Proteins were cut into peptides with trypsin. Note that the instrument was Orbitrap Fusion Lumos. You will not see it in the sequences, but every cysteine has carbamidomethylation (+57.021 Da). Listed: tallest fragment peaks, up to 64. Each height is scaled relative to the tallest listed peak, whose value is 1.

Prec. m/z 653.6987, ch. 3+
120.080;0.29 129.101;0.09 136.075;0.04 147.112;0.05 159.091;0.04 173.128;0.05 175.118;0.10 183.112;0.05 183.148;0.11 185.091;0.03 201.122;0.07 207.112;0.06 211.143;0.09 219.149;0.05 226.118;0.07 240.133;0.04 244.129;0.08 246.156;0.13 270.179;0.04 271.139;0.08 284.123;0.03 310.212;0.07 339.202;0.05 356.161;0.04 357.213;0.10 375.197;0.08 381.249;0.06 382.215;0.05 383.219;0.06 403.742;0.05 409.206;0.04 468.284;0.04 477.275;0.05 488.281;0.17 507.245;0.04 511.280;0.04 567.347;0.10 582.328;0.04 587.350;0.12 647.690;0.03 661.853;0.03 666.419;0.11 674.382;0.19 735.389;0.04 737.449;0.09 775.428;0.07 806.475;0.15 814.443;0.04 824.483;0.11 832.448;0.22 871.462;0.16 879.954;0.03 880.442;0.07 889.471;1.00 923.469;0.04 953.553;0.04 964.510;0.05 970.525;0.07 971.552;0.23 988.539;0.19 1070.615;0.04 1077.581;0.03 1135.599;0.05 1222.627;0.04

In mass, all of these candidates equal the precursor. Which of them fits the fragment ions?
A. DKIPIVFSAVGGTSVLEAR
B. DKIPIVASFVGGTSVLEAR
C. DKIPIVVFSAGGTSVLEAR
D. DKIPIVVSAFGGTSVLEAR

B
b and y ions matched in the spectrum: 16 for A, 20 for B, 14 for C and 14 for D.

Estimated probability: 99%
Ions assigned: 120.080 imm. F, 175.118 y1, 183.148 int. IP-CO, 211.143 int. IP, 226.118 b2-H2O, 244.129 b2, 246.156 y2, 310.212 int. PIV, 339.202 b3-H2O, 357.213 b3, 375.197 y3, 381.249 int. PIVA, 403.742 b8-H2O++, 468.284 int. PIVAS, 477.275 b9-H2O++, 488.281 y4, 567.347 b5, 587.350 y5, 647.690 precursor-H2O+++, 666.419 b6, 674.382 y6, 737.449 b7, 775.428 y7, 806.475 b8-H2O, 814.443 y8-H2O, 824.483 b8, 832.448 y8, 871.462 y9-H2O, 889.471 y9, 953.553 b9-H2O, 970.525 y10-H2O, 971.552 b9, 988.539 y10, 1070.615 b10, 1135.599 y11, 1222.627 y12